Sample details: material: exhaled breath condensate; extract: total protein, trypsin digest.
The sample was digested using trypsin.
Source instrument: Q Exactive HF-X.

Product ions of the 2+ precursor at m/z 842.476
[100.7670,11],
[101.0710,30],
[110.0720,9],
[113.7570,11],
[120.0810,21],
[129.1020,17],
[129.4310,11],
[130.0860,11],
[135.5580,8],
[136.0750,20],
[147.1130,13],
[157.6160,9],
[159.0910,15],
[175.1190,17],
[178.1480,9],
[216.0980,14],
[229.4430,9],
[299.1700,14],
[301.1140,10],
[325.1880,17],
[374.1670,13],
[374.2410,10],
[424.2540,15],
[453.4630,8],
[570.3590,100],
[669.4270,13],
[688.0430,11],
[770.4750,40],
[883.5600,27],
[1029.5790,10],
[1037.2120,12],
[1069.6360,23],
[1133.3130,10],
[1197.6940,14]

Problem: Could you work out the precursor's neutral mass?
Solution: The m/z less the proton mass (1.00728), all multiplied by 2, is 1682.937 Da.

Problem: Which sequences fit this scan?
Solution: TSQGLQWITVPVQVK
Reliability: 0.99

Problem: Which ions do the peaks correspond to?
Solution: immonium Q = 101.07, y(1)-18 = 129.10, y(1)-17 = 130.09, y(1) = 147.11, immonium W = 159.09, int SQ = 216.10, int QGL = 299.17, int PVQ = 325.19, b(4) = 374.17, y(3) = 374.24, int VPVQ = 424.25, y(5) = 570.36, y(6) = 669.43, y(7) = 770.48, y(8) = 883.56, y(9) = 1069.64, y(10) = 1197.69

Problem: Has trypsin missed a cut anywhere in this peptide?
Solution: It has none.

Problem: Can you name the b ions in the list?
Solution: b4.

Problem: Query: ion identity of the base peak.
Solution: Ion y(5) is the peak at m/z 570.3590: the last 5 residues (PVQVK), charge 1+.